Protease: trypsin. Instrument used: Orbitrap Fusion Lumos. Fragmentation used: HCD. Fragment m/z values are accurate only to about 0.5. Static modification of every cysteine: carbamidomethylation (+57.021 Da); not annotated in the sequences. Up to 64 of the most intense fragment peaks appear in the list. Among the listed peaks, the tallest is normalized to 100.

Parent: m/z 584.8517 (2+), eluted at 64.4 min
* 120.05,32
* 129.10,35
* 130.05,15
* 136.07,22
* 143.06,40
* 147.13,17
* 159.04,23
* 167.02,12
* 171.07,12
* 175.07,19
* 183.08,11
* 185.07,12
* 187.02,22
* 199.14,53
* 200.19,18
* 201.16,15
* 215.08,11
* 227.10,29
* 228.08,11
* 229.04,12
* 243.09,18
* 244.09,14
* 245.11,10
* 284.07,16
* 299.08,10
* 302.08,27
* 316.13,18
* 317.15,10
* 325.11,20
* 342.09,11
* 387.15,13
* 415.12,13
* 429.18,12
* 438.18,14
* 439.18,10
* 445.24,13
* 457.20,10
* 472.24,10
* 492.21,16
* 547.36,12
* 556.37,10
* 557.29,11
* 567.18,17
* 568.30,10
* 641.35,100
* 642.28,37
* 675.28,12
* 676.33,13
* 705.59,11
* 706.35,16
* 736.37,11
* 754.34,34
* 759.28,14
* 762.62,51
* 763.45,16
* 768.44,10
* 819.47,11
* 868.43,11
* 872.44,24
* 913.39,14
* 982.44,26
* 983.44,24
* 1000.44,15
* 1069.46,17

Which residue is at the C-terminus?
K, lysine.

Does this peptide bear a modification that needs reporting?
None.

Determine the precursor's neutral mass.
The neutral mass is 1167.689 Da, from (m/z − 1.00728) × 2.

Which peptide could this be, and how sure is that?
* VSDLLPVQLGK (0.99)

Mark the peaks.
- 129.10: y1-H2O
- 147.13: y1
- 159.04: a2
- 187.02: b2
- 284.07: b3-H2O
- 299.08: y3-H2O
- 302.08: b3
- 387.15: a4
- 415.12: b4
- 445.24: y4
- 641.35: y6
- 642.28: y6 M+1
- 706.35: b7-H2O
- 754.34: y7
- 982.44: y9
- 1069.46: y10

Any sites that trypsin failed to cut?
None were missed.

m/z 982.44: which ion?
m/z 982.44, ion y9, the last 9 residues (DLLPVQLGK), charge 1+.

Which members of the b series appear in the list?
b2, b3 and b4.

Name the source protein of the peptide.
DZF domain-containing protein (A0A913X446), residues 785 to 795 (not unique: other genes encoding it, 1).